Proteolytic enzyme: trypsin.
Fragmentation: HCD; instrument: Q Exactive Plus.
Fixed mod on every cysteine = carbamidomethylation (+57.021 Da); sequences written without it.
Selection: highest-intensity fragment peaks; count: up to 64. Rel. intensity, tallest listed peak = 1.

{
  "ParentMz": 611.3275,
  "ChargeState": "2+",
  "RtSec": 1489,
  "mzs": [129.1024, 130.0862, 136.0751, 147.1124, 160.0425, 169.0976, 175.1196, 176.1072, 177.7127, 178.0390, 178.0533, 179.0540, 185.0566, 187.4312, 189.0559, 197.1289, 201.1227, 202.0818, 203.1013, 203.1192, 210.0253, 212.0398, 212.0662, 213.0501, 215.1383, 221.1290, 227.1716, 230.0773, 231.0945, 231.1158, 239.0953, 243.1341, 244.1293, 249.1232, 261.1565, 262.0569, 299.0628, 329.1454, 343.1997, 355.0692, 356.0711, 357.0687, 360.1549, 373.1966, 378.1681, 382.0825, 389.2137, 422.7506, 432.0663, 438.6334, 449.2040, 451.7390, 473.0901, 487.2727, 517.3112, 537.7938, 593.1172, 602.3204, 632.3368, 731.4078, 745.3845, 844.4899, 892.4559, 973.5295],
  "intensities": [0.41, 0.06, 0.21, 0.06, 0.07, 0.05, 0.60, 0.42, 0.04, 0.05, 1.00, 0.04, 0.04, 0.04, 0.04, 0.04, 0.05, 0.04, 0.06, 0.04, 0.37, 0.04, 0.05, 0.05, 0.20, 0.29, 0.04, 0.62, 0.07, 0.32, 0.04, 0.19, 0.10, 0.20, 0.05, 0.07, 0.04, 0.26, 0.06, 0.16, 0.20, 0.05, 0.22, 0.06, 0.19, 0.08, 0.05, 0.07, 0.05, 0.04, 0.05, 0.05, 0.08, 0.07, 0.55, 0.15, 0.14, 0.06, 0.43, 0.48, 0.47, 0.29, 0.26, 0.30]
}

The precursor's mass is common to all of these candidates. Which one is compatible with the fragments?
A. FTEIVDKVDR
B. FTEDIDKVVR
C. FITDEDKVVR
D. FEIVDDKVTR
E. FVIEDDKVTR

Candidate A. b and y ions matched to peaks: 12 for A, 8 for B, 3 for C, 2 for D and 2 for E.

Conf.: very high, 99%
Matched peaks: 175.1196 y1 | 389.2137 y3 | 517.3112 y4 | 632.3368 y5 | 731.4078 y6 | 844.4899 y7 | 422.7506 y7²⁺ | 973.5295 y8 | 487.2727 y8²⁺ | 537.7938 y9²⁺ | 249.1232 b2 | 378.1681 b3 | 231.1158 b2-H2O | 360.1549 b3-H2O | 221.1290 a2 | 602.3204 precursor-H2O²⁺ | 343.1997 int(VDK)